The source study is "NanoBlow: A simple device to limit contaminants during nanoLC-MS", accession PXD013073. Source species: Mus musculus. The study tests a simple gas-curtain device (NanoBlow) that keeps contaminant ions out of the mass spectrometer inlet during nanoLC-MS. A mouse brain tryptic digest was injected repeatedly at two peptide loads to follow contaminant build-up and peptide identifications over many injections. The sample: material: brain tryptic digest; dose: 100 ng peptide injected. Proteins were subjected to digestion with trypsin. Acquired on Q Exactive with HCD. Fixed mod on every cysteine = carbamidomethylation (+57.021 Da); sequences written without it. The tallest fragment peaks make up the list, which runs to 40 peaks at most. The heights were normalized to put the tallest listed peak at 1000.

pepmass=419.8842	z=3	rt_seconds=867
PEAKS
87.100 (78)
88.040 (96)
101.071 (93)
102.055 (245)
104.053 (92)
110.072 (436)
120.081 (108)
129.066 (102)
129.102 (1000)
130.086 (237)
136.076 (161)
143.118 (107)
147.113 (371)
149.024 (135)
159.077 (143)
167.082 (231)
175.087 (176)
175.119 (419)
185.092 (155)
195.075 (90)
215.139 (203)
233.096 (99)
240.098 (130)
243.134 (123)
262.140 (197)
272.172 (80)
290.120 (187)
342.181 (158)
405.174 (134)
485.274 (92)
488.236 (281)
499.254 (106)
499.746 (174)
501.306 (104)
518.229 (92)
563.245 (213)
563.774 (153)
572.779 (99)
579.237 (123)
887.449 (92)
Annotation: {"y1 +K": 147.113, "y2 +D": 262.140, "y4 +PE": 488.236, "y8": 887.449, "y10(2+) +EQ": 572.779, "b2 +IE": 243.134, "y1-18": 129.102, "y1-17": 130.086, "y9-18(2+)": 499.254, "y9-17(2+)": 499.746, "y10-18(2+)": 563.774, "a2": 215.139, "D immonium": 88.040, "Q immonium": 101.071, "E immonium": 102.055}
Best match: IEQDGVKPEDK, probability 99%
Mods: none
Molecular formula: C53H88N14O21
Intensity explained: 47%
Protein: Neuromodulin (Gap43, P06837)
Taxon: Mus musculus